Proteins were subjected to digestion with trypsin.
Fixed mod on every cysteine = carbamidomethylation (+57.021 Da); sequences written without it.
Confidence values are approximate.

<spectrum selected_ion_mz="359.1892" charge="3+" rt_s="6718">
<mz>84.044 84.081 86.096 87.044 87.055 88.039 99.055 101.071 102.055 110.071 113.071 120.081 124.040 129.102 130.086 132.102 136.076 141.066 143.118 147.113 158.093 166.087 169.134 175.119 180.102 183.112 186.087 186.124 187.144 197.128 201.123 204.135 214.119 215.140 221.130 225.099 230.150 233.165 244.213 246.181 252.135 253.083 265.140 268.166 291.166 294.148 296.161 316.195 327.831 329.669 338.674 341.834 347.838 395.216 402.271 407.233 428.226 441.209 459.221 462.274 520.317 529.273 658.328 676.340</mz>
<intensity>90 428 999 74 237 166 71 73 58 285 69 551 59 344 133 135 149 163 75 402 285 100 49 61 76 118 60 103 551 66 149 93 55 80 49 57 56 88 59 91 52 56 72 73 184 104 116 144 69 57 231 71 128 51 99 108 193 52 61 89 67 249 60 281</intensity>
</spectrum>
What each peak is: 84.081 (imm K-NH3); 86.096 (imm L/I); 87.055 (a1); 110.071 (imm H); 120.081 (imm F); 129.102 (y1-H2O); 130.086 (y1-NH3); 147.113 (y1); 158.093 (a2); 186.087 (b2); 186.124 (y2-H2O); 187.144 (TL-CO internal); 197.128 (TL-H2O internal); 204.135 (y2); 215.140 (TL internal); 225.099 (HS internal); 265.140 (y5^2); 291.166 (y3); 329.669 (y6-H2O^2); 338.674 (y6^2); 395.216 (y7^2); 428.226 (y4); 529.273 (y5); 658.328 (y6-H2O); 676.340 (y6)
Peptide: NATLFTHSGK (confidence 99%)
Modified residues: none; Error: -0.0 ppm; Bonds covered: 8 of 9; Source protein: Queuine tRNA-ribosyltransferase (tgt, O08314); Organism: Helicobacter pylori; Observed mass: 1074.546 Da; Order taken from the database: N1-A2